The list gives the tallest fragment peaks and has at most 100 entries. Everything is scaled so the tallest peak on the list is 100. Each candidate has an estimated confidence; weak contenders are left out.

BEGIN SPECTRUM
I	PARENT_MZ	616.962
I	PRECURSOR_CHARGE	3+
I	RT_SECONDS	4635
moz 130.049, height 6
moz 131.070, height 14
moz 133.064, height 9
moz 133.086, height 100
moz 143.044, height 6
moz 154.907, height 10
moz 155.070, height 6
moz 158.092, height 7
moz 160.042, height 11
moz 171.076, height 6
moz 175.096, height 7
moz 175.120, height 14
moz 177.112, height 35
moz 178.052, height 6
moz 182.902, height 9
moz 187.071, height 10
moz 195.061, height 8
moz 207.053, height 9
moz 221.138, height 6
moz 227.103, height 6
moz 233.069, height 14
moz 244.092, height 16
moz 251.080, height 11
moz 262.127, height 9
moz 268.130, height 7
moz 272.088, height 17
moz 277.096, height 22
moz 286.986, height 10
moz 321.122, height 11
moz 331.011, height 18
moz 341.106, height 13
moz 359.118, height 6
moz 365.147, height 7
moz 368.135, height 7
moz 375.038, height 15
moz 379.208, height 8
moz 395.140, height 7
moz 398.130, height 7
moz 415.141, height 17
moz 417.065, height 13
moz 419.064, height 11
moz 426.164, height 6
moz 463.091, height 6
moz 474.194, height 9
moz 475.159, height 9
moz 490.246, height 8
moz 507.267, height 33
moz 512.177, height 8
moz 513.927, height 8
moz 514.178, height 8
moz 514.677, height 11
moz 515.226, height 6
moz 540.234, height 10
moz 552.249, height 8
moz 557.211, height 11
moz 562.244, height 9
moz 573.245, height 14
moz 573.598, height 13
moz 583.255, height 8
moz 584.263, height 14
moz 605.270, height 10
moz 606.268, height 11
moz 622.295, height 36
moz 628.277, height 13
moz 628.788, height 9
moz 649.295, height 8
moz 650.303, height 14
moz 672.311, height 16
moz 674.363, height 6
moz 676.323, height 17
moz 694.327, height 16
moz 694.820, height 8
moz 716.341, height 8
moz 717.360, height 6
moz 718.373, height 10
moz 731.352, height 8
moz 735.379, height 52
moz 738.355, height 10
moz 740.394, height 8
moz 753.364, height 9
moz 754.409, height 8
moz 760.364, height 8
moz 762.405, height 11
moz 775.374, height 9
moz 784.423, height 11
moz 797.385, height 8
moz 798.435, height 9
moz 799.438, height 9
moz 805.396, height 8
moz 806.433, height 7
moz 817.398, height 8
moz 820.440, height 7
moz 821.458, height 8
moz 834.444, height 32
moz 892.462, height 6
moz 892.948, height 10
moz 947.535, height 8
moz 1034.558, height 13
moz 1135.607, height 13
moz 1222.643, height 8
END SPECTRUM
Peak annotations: b2 at 143.044; y1-NH3 at 158.092; y1 at 175.120; a3 at 244.092; b3 at 272.088; b4-H2O at 341.106; b4 at 359.118; y3 at 379.208; b5-H2O at 398.130; y4-NH3 at 490.246; y4 at 507.267; b6-H2O at 512.177; y5-NH3 at 605.270; y5 at 622.295; y13++ at 717.360; y6 at 735.379; y7 at 834.444; y8 at 947.535; y9 at 1034.558; y10 at 1135.607; y11 at 1222.643
Leading candidate: [Formyl]-GGESGNPSTSLVLDQFGR [85%]
PTMs: formylation on the N-terminus | Calculated mass: 1847.8650 Da | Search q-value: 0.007 | Source protein: ATP-dependent Clp protease ATP-binding subunit ClpC1 (clpC1, A0R574) | Location: 159-176 | Taxon: Mycolicibacterium smegmatis | Order taken from the database: G1-G2, N6-P7, F16-G17

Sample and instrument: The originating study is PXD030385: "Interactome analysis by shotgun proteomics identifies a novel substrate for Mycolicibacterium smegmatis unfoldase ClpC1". Sample origin: Mycolicibacterium smegmatis MC2 155. The peptides come from proteins digested with trypsin. The spectra were recorded on Q Exactive.